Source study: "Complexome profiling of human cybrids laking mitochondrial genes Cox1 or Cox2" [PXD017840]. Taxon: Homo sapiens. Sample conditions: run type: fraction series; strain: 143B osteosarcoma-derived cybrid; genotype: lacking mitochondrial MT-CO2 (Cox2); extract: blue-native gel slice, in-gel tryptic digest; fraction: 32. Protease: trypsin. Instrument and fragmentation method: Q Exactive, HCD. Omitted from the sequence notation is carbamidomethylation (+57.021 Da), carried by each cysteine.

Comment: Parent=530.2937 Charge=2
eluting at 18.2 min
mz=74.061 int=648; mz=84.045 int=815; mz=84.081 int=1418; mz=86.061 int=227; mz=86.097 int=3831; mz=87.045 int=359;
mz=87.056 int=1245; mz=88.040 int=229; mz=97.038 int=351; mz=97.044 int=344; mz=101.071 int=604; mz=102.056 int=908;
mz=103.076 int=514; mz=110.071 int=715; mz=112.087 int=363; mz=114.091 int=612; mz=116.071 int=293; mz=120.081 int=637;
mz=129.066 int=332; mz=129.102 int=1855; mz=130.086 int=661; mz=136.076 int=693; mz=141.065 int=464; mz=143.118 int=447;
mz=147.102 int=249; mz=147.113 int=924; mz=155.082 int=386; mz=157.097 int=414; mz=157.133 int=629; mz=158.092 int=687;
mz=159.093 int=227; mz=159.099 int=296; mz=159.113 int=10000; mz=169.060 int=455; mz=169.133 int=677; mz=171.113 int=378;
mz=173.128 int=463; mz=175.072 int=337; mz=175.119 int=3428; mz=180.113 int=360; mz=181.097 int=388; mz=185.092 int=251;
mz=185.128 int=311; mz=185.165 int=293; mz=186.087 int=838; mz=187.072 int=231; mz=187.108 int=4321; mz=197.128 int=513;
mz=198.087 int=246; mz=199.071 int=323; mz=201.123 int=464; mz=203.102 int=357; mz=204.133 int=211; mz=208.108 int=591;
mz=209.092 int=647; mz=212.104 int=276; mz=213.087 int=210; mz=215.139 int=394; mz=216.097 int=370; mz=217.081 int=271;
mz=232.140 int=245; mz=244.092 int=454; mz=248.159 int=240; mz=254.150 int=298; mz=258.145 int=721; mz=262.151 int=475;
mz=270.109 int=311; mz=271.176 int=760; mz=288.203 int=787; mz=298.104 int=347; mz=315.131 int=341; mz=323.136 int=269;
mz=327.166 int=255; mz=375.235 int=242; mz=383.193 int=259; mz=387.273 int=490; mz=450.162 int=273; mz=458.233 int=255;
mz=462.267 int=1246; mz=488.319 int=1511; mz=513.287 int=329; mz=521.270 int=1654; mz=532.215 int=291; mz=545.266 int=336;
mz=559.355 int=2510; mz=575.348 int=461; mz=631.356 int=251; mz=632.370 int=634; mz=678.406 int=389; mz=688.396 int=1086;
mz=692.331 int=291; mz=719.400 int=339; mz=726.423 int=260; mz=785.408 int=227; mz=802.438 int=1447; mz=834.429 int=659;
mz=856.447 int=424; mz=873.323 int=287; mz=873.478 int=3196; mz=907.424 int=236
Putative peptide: SVANEIALSR
P(correct): 55%
Other contenders: SAVNEIALSR (prob. 20%)
Peak identities under the best match: {"a2": 159.11, "b2": 187.11, "imm(L/I)": 86.10, "y1": 175.12, "y8": 873.48, "y5": 559.36, "y7": 802.44, "imm(N)": 87.06, "y6": 688.40, "imm(E)": 102.06, "internal AN": 186.09, "imm(E-18)": 84.05, "y5-18^2": 271.18, "b3": 258.15, "y1-17": 158.09, "internal IA-28": 157.13, "y2": 262.15, "internal LS": 201.12, "internal LS-28": 173.13, "internal NE": 244.09, "internal VA-28": 143.12, "y8-17": 856.45, "internal VA": 171.11, "internal NE-28": 216.10, "imm(R-17)": 112.09, "internal ANE": 315.13, "internal IA": 185.13, "y3": 375.24, "y7-17": 785.41}